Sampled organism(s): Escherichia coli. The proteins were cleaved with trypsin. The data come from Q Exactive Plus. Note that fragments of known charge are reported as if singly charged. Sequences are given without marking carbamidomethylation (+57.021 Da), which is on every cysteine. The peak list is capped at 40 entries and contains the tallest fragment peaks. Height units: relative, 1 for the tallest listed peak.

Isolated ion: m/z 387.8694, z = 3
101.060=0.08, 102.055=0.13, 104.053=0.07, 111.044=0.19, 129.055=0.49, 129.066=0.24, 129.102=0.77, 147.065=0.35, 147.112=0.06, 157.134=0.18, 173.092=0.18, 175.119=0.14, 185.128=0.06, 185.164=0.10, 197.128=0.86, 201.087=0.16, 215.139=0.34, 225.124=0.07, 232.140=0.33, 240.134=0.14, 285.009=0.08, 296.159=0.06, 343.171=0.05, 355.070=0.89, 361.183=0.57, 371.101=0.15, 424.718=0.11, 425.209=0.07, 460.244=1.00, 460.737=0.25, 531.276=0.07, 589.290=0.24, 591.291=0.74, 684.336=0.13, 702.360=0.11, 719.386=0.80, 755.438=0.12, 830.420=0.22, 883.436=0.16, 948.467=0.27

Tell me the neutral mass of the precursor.
1160.586 Da, the result of (m/z minus 1.00728) times 3.

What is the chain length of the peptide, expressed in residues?
A total of 10 residues.

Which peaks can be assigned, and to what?
102.055 a1; 104.053 imm M; 157.134 int. IA-CO; 173.092 int. AE-CO; 175.119 y1; 185.128 int. IA; 201.087 int. AE; 215.139 a2; 225.124 b2-H2O; 232.140 y2; 296.159 b3-H2O; 343.171 y3-H2O; 361.183 y3; 424.718 y7²⁺; 591.291 y5; 684.336 b6-H2O; 719.386 y6; 830.420 y7-H2O

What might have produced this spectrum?
1. EIAEKMVEGR, 0.99